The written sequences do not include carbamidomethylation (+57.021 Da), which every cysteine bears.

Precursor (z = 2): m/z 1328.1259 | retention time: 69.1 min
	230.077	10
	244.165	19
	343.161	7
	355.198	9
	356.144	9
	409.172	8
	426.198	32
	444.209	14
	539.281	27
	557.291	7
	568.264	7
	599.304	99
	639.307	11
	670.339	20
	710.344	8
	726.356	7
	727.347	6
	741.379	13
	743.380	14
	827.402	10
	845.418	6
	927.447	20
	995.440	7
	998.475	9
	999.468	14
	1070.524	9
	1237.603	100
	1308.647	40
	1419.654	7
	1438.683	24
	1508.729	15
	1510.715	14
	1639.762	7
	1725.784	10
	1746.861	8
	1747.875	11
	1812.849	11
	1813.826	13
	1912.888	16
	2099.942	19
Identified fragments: 244.165 [y2], 599.304 [y5], 670.339 [y6], 741.379 [y7], 927.447 [y9], 998.475 [y10], 1237.603 [y13], 1308.647 [y14], 1508.729 [y16], 1912.888 [y20], 230.077 [b2], 343.161 [b3], 444.209 [b4], 557.291 [b5], 743.380 [b6], 355.198 [y3-H2O], 1419.654 [y15-H2O], 710.344 [y15-H2O++], 426.198 [b4-H2O], 539.281 [b5-H2O], 726.356 [b6-NH3], 827.402 [b7-NH3], 1639.762 [b16-H2O], 356.144 [int(PEE)]
Candidate sequences:
  DNLTLWTSSEAEAPAAAGEAAPEEPK: confident
Cleavages seen: 14 of 25
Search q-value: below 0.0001

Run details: Sample source (organism): Sordaria macrospora. Recorded for this sample: strain: R19027 (wild type); genotype: wild type; genome: PRJNA391581; material: mycelium; time: 7 days; medium: BMM liquid medium; method: trypsin digestion, pH 8. Proteins were proteolysed with trypsin.